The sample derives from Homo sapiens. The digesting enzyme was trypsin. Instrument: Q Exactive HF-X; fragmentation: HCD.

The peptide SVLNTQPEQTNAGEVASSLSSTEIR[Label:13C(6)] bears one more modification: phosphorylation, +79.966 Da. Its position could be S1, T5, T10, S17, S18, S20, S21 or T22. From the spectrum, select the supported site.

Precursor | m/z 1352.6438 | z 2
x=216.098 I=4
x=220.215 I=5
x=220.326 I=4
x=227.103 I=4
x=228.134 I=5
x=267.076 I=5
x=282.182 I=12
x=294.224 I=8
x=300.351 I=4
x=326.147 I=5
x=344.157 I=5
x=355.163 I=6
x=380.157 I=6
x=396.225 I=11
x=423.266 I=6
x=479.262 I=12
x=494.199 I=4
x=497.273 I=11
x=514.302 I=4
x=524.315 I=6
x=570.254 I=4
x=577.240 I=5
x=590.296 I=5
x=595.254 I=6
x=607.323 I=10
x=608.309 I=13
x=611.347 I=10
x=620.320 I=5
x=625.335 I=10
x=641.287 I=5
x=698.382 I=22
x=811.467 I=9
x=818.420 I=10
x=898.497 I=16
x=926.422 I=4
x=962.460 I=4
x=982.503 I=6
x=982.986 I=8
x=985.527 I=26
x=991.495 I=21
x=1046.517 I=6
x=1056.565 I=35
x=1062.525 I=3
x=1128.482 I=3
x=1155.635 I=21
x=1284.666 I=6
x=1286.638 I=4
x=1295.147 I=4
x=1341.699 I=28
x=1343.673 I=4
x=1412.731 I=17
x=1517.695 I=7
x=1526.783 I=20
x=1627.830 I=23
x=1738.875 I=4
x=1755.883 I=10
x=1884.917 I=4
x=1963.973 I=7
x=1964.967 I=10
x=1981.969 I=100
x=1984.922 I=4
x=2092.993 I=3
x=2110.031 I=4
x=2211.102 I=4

Localized to S1: S[Phospho]VLNTQPEQTNAGEVASSLSSTEIR[Label:13C(6)]. Ion(s) b2+ at 267.076, b3+ at 380.157 and b4+ at 494.199: match for S1, no match for T5. y19++ at 991.495, y16+ at 1627.830 and y19+ at 1981.969 can be explained by S1 but not by T10. Supporting ion data: y10+ at 1056.565, y13+ at 1341.699 and y19+ at 1981.969. Fit: S1, not S17.

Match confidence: almost certain, 99%
Fragment matches:
ion	m/z
y19+	1981.969
y10+	1056.565
y13+	1341.699
y9+	985.527
y16+	1627.830
y6+	698.382
y11+	1155.635
y19++	991.495
y15+	1526.783
y14+	1412.731
y8+	898.497
b3-H3PO4+	282.182
b4-H3PO4+	396.225
b5-H3PO4+	497.273
b6-H3PO4+	625.335
y19-NH3+	1964.967
y17+	1755.883
y5+	611.347
y7+	811.467
y2+	294.224
y19-NH3++	982.986
y19-H2O+	1963.973
y3+	423.266
y12+	1284.666
y20-H2O++	1046.517
b3+	380.157
int QPE	355.163
b5+	595.254
y4+	524.315
y19-H2O++	982.503
int NTQ-H2O	326.147
b5-H2O+	577.240
int PEQTNA	641.287
int NTQ	344.157
b2+	267.076
int LN	228.134
int NT	216.098
y17-NH3+	1738.875
b4+	494.199
y20+	2110.031
y18+	1884.917
int PEQTN	570.254
y21+	2211.102
int PE	227.103
y20-NH3+	2092.993